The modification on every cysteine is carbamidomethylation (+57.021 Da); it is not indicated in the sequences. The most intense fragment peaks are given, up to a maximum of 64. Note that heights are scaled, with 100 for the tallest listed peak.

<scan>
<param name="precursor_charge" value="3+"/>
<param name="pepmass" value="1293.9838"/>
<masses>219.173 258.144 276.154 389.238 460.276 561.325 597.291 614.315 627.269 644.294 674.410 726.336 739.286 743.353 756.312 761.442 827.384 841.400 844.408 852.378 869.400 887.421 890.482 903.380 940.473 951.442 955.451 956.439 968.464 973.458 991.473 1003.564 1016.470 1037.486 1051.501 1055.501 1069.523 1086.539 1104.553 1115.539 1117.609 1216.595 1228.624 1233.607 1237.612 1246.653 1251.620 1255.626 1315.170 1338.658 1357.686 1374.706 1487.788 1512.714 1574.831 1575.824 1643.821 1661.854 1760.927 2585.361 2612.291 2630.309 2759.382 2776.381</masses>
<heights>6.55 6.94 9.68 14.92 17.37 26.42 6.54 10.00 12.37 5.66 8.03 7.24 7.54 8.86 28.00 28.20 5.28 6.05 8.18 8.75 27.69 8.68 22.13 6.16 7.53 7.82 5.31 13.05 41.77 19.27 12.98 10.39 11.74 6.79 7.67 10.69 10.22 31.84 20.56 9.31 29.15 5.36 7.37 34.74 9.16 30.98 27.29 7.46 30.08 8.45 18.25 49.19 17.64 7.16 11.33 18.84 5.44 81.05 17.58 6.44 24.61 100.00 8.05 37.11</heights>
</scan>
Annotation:
| m/z | ion |
|---|---|
| 276.154 | y2 +EK |
| 389.238 | y3 +L |
| 460.276 | y4 +A |
| 561.325 | y5 +T |
| 674.410 | y6 +L |
| 761.442 | y7 +S |
| 890.482 | y8 +E |
| 1003.564 | y9 +L |
| 1117.609 | y10 +N |
| 1246.653 | y11 +E |
| 1374.706 | y12 +Q |
| 1487.788 | y13 +L |
| 1574.831 | y14 +S |
| 1661.854 | y15 +S |
| 1760.927 | y16 +V |
| 1315.170 | y24++ |
| 2776.381 | y25 +F |
| 614.315 | b6 |
| 743.353 | b7 +E |
| 844.408 | b8 +T |
| 991.473 | b9 +F |
| 1104.553 | b10 +L |
| 1251.620 | b11 +F |
| 258.144 | y2-H2O |
| 1357.686 | y12-NH3 |
| 2612.291 | y24-NH3 |
| 2759.382 | y25-NH3 |
| 597.291 | b6-NH3 |
| 726.336 | b7-NH3 |
| 827.384 | b8-NH3 |
| 973.458 | b9-H2O |
| 1086.539 | b10-H2O |
| 1233.607 | b11-H2O |
| 627.269 | internal-PGTENQ |
| 1575.824 | y14 iso1 |
Proposed sequence: SLEGNLETFLFPGTENQELVSSLQENLESLTALEK - 99%
Modified residues: none
Theoretical neutral mass: 3878.9313 Da
Bonds covered: 21 of 34
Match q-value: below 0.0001
Source protein: Nestin (NES, P48681)
Species: Homo sapiens
Observed mass: 3878.930 Da

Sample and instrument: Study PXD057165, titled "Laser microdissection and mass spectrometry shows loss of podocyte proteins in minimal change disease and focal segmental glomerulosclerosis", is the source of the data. The specimen is from Homo sapiens. Experimental condition: material: kidney glomeruli (laser-microdissected, FFPE biopsy); clinical group: membranous nephropathy. Digestion protease: trypsin. Acquired on Q Exactive.